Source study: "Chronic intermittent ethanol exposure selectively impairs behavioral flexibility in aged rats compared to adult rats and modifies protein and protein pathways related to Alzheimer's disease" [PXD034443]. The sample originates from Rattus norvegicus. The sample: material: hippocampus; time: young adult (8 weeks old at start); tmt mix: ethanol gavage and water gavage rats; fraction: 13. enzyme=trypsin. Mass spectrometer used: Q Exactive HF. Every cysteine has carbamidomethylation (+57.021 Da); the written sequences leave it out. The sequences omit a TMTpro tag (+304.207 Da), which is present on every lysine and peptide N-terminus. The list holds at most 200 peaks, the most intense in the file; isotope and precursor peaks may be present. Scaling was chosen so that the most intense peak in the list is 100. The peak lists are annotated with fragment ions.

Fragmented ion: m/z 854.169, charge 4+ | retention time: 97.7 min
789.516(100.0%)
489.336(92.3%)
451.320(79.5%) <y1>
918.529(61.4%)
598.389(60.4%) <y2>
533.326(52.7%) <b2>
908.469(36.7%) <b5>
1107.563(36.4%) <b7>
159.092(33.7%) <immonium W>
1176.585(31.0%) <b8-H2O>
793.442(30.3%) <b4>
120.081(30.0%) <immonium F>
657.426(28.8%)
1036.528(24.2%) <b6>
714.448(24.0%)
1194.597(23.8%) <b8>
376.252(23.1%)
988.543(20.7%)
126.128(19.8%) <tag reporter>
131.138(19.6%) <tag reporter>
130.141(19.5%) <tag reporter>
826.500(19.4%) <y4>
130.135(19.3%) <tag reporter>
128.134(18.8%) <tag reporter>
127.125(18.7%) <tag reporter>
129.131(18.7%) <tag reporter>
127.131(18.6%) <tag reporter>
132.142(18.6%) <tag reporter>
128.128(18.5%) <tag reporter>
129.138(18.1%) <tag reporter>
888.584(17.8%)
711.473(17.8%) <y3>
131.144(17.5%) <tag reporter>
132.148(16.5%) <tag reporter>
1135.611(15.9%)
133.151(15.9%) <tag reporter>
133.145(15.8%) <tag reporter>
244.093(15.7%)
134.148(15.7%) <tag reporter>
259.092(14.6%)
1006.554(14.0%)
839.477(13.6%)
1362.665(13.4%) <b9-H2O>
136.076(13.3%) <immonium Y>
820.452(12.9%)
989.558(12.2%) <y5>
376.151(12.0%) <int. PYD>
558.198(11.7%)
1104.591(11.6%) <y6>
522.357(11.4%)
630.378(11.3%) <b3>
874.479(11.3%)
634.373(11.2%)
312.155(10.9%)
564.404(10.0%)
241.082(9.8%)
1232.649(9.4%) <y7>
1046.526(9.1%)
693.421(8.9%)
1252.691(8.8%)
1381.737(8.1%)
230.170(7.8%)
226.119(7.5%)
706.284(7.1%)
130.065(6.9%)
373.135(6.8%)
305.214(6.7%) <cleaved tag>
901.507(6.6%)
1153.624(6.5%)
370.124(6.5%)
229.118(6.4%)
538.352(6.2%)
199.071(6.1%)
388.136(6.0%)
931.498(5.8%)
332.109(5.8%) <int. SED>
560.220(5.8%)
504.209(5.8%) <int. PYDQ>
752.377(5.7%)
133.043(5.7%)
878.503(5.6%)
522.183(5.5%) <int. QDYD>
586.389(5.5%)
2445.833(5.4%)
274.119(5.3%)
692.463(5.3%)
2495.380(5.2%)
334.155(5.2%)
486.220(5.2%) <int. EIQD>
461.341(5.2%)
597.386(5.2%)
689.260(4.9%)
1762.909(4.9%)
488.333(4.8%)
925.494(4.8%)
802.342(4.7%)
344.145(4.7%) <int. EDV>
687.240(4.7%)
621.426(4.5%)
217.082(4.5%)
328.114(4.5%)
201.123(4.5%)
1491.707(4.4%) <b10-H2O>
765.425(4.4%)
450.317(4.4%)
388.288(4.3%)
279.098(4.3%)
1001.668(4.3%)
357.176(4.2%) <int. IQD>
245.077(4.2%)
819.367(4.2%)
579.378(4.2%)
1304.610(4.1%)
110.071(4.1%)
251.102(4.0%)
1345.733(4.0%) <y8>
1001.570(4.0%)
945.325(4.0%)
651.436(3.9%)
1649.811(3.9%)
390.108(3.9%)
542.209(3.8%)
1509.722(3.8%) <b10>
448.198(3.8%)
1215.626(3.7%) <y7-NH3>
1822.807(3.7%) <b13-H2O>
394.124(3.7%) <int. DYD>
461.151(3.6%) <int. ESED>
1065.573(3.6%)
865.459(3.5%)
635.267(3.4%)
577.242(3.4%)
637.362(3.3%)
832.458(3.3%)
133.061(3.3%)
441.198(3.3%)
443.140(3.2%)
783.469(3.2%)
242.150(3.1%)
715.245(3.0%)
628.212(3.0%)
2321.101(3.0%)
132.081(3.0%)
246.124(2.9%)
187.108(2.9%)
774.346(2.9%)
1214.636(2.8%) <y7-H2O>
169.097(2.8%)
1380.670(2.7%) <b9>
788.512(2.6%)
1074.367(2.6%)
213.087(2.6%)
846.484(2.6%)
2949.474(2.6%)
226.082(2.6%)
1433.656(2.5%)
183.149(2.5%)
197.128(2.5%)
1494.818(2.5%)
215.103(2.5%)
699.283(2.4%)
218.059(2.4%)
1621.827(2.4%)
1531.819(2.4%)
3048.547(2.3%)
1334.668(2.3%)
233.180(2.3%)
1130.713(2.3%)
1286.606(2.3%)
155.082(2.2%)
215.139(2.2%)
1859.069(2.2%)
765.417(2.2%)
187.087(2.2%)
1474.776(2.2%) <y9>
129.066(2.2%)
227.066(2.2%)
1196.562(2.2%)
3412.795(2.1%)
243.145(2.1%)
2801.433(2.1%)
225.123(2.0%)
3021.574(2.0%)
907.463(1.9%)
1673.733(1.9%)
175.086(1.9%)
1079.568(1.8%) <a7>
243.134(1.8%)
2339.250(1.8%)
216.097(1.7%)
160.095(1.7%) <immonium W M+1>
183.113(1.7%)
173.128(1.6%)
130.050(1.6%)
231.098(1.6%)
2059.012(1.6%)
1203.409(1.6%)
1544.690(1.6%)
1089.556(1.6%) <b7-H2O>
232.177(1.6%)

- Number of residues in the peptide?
  Number of residues: 23.

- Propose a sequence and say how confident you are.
  DLPYDQASWESEDVEIQDYDLFK (confidence 99%)

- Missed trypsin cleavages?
  Missed sites: 0.

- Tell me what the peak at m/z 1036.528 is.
  m/z 1036.528 is labelled b6, which refers to the first 6 residues (DLPYDQ), charge 1+.

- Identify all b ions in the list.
  b2, b3, b4, b5, b6, b7, b8, b9 and b10.